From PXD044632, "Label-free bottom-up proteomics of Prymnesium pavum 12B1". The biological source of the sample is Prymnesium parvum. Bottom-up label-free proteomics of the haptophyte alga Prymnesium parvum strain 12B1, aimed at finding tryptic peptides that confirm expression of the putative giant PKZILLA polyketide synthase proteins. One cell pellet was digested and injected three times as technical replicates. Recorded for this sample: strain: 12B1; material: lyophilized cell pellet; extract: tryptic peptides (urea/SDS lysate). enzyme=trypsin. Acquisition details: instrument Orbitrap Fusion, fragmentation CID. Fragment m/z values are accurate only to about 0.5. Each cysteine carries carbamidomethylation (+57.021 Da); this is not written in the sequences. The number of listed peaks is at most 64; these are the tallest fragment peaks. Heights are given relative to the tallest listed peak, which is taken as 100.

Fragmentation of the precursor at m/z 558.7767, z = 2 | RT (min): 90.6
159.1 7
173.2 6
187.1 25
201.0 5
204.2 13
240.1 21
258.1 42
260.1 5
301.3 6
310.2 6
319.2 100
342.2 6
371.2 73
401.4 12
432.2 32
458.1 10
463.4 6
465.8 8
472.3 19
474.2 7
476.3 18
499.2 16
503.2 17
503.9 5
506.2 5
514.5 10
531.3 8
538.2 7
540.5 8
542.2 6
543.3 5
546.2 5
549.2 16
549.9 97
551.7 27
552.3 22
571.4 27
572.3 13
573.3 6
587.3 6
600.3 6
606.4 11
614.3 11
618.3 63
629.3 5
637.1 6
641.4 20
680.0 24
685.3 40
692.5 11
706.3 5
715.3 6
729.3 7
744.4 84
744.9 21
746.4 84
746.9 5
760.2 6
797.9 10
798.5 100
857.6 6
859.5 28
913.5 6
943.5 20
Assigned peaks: y2 204.2, y3 319.2, y4 432.2, y5 503.2, y6 618.3, y7 746.4, y8 859.5, y9 2+ 465.8, b2 187.1, b3 258.1, b4 371.2, b5 499.2, b6 614.3, b7 685.3, b8 798.5, y6-H2O 600.3, y7-NH3 729.3, b3-H2O 240.1, a2 159.1, parent-H2O 2+ 549.9
Interpretation: [Formyl]-ASALQDAIDGK
Certainty: high
Other candidates: none in contention
Modifications: formylation on the N-terminus
Chemical formula: C46H77N13O19
Calculated monoisotopic mass: 1115.5459 Da
Explained intensity: 60%
Bond coverage: 8 of 10
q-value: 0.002
Protein match: Transketolase (AB1Y20_001619, A0AB34K965)